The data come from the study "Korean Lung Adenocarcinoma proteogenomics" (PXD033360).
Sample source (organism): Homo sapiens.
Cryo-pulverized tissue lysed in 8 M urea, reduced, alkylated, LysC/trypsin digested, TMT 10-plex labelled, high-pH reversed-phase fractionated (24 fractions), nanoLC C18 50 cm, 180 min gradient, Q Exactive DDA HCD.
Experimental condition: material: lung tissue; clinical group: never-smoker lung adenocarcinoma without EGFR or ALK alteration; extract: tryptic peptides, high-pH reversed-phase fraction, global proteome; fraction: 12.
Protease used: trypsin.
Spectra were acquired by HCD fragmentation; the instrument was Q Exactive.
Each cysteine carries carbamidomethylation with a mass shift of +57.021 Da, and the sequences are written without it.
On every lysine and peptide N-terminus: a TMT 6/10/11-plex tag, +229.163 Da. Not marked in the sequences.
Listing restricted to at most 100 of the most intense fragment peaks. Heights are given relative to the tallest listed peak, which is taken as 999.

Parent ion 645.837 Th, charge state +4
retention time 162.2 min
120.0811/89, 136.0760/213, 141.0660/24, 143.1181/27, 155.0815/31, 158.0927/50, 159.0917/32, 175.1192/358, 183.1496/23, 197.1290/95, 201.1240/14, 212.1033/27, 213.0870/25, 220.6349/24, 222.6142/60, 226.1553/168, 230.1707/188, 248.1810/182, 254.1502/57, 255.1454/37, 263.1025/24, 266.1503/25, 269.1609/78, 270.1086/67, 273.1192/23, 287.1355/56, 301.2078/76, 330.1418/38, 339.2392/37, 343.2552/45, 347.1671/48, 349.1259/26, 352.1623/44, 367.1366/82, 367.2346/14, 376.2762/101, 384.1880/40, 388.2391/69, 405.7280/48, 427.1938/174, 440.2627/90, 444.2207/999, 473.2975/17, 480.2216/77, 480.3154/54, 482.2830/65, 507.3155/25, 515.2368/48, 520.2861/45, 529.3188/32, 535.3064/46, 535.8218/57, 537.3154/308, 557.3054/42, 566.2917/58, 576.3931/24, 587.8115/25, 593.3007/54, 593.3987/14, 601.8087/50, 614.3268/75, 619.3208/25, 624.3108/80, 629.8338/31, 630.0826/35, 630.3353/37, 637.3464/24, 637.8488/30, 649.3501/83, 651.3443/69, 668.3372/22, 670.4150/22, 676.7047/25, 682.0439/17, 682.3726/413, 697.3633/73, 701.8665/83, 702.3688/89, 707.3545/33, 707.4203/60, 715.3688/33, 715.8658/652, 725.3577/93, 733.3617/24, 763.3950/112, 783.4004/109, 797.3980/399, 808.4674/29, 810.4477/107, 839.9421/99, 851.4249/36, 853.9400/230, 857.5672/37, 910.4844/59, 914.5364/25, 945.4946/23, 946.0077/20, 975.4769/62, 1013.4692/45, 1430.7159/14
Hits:
  ASFNNPDRAVEYLLM[Oxidation]GIPGDR: 0.90
PTMs: oxidation on M15; Intensity explained: 58%; Cleavages seen: 18 of 20; Protein: UV excision repair protein RAD23 homolog B (RAD23B, P54727); Organism: Homo sapiens; Observed mass: 2579.319 Da
Labelled peaks:
120.0811  F immonium
136.0760  Y immonium
155.0815  int PG
158.0927  y1-NH3+
175.1192  y1+
212.1033  int NP
213.0870  int PD
222.6142  y4++
230.1707  cleaved tag
270.1086  int PGD
273.1192  y2-NH3+
301.2078  b1+
330.1418  y3-NH3+
347.1671  y3+
388.2391  b2+
427.1938  y4-NH3+
444.2207  y4+
507.3155  a3+
535.3064  b3+
557.3054  y5+
566.2917  b8++
593.3007  b9-NH3++
601.8087  b9++
614.3268  y6+
629.8338  parent-CH4SO++++
630.0826  parent-CH4SO++++ isotope
630.3353  parent-CH4SO++++ 2nd isotope
649.3501  b4+
651.3443  b10++
668.3372  int PDRAVE
697.3633  y7-CH4SO+
707.3545  b11-NH3++
715.8658  b11++
763.3950  b5+
797.3980  b12++
810.4477  y8-CH4SO+
853.9400  b13++
910.4844  b14++
975.4769  b7+
1430.7159  b11+